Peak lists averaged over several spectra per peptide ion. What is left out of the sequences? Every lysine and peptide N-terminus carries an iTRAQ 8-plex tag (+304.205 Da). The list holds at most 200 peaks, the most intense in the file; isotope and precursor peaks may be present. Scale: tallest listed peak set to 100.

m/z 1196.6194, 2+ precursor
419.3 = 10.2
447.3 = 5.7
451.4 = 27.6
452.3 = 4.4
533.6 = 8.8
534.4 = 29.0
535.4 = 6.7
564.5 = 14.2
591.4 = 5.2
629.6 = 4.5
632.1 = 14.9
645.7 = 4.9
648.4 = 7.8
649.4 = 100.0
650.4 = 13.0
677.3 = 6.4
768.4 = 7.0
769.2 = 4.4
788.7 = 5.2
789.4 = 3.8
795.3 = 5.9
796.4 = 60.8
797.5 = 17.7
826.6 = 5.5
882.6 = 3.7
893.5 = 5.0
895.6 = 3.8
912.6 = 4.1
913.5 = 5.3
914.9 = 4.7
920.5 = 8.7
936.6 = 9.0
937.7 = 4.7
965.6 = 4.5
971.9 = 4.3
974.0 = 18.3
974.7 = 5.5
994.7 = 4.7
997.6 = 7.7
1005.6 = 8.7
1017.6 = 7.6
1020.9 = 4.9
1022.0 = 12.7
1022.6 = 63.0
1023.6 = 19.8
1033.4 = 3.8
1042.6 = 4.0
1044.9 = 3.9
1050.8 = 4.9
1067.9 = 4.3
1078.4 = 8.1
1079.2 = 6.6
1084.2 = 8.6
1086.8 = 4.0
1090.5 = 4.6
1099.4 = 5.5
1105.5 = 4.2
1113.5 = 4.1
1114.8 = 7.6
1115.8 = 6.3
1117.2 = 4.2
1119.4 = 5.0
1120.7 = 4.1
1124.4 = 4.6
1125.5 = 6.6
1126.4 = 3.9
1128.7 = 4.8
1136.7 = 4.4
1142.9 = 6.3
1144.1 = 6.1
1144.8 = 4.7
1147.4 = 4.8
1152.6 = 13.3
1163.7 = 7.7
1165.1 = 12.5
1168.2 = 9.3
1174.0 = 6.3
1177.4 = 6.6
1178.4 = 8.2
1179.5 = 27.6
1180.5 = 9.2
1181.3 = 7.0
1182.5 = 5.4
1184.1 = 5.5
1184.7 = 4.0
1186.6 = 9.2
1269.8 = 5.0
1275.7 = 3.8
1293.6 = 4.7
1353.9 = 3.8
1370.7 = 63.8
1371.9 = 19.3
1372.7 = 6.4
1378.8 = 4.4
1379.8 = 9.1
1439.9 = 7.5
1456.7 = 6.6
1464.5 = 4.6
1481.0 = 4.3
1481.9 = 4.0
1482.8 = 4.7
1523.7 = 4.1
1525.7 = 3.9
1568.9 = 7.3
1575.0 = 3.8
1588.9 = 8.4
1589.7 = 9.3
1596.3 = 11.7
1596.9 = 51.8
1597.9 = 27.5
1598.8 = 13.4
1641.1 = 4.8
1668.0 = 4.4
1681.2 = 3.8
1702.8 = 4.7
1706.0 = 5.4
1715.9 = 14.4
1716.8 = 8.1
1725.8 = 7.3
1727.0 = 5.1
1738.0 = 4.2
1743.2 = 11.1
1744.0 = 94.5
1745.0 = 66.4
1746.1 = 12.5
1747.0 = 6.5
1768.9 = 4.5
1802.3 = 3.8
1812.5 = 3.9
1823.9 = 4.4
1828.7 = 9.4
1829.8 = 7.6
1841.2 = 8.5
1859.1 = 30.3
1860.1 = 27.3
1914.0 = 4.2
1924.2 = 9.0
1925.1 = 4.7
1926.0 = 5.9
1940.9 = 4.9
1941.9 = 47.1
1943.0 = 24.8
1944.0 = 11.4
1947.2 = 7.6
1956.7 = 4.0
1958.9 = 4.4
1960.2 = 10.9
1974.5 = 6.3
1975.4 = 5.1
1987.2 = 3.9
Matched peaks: 451.4 = y1; 564.5 = y2; 936.6 = y5; 1186.6 = y7; 1370.7 = y9; 1596.9 = y11; 1744.0 = y12; 1859.1 = y13; 419.3 = b1; 534.4 = b2; 649.4 = b3; 796.4 = b4; 893.5 = b5; 1022.6 = b6; 1293.6 = b9; 1456.7 = b10; 1715.9 = b12; 1941.9 = b14; 1353.9 = y9-17; 1482.8 = y10-17; 1005.6 = b6-17; 1275.7 = b9-18; 768.4 = a4; 1914.0 = a14; 452.3 = y1 iso1; 535.4 = b2 iso1; 650.4 = b3 iso1; 797.5 = b4 iso1; 937.7 = y5 iso1; 1023.6 = b6 iso1; 1371.9 = y9 iso1; 1597.9 = y11 iso1; 1716.8 = b12 iso1; 1745.0 = y12 iso1; 1860.1 = y13 iso1; 1943.0 = b14 iso1
Proposed peptide: NDDFPEPSSYMQLLK
Conf.: high, 99%
PTMs: only the fixed ones | Molecular formula: C93[13C]14H166N24[15N]2O33S | Monoisotopic mass: 2391.2242 Da | Matched intensity: 55%

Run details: Material from Arabidopsis thaliana was analysed. The fragments were produced by CID. Expect fragment mass errors of up to 0.5 m/z.